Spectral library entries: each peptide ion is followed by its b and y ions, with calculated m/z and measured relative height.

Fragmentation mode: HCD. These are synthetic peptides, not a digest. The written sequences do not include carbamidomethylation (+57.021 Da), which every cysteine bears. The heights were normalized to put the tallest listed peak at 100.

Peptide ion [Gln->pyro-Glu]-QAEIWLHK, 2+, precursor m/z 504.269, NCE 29
147.113 16 y1
183.076 15 b2
284.172 51 y2
292.171 3 y4(2+)
312.119 31 b3
348.713 16 y5(2+)
397.256 43 y3
413.235 8 y6(2+)
425.203 26 b4
448.753 3 y7(2+)
583.335 100 y4
611.282 19 b5
696.419 19 y5
724.366 3 b6
825.462 4 y6
861.425 4 b7

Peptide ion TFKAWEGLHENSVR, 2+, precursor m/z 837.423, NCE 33
175.119 43 y1
249.123 21 b2
377.218 12 b3
448.255 54 b4
475.262 28 y4
604.305 19 y5
613.799 14 y10(2+)
634.335 17 b5
649.318 22 y11(2+)
713.365 47 y12(2+)
741.364 43 y6
820.399 14 b7
911.469 100 y8
1040.512 75 y9
1226.591 94 y10
1297.628 63 y11

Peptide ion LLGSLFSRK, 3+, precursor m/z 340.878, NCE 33
147.113 4 y1
227.175 5 b2
269.161 7 y4(2+)
284.197 1 b3
303.214 3 y2
325.703 9 y5(2+)
369.219 4 y6(2+)
390.246 42 y3
397.730 7 y7(2+)
537.314 100 y4
650.398 25 y5
737.430 12 y6
794.452 35 y7

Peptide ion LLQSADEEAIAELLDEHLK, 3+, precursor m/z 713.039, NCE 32
147.113 10 y1
227.175 59 b2
260.197 12 y2
355.234 18 b3
377.708 4 y6(2+)
397.256 28 y3
434.250 7 y7(2+)
442.266 4 b4
498.772 3 y8(2+)
513.303 2 b5
526.298 31 y4
534.290 11 y9(2+)
590.832 5 y10(2+)
626.351 6 y11(2+)
628.330 3 b6
641.325 50 y5
690.872 5 y12(2+)
754.409 60 y6
757.373 3 b7
812.907 7 y14(2+)
848.425 4 y15(2+)
867.493 43 y7
886.415 8 b8
891.941 13 y16(2+)
939.460 6 b17(2+)
955.971 7 y17(2+)
957.452 14 b9
996.536 43 y8
1012.513 2 y18(2+)
1067.573 100 y9
1070.536 2 b10
1141.573 1 b11
1180.657 28 y10
1251.694 20 y11
1270.616 1 b12
1380.737 10 y12
1509.780 3 y13
1624.807 3 y14
1695.844 2 y15

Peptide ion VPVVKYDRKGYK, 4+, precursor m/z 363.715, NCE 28
147.113 5 y1
197.128 22 b2
296.197 4 b3
310.176 3 y2
310.500 2 y7(3+)
326.200 4 y5(2+)
367.198 3 y3
383.714 2 y6(2+)
386.221 6 y9(3+)
419.243 14 y10(3+)
451.594 100 y11(3+)
465.246 16 y7(2+)
495.293 2 y4
529.293 34 y8(2+)
578.827 57 y9(2+)
628.362 33 y10(2+)
651.394 2 y5
766.421 2 y6
929.484 12 y7
1057.579 2 y8

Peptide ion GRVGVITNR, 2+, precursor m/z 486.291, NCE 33
175.119 77 y1
214.130 29 b2
289.162 7 y2
313.198 6 b3
342.214 5 b7(2+)
370.220 4 b4
379.730 4 y7(2+)
390.210 25 y3
457.780 9 y8(2+)
469.288 35 b5
503.294 49 y4
582.372 44 b6
602.362 18 y5
659.383 100 y6
683.420 27 b7
758.452 89 y7
797.463 38 b8

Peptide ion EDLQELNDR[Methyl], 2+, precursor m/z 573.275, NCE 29
189.135 12 y1
245.077 34 b2
266.148 2 y4(2+)
304.162 8 y2
358.161 8 b3
394.698 6 y6(2+)
418.204 39 y3
451.241 7 y7(2+)
486.219 4 b4
531.289 60 y4
615.262 4 b5
660.331 100 y5
788.390 53 y6
901.474 15 y7
1016.501 3 y8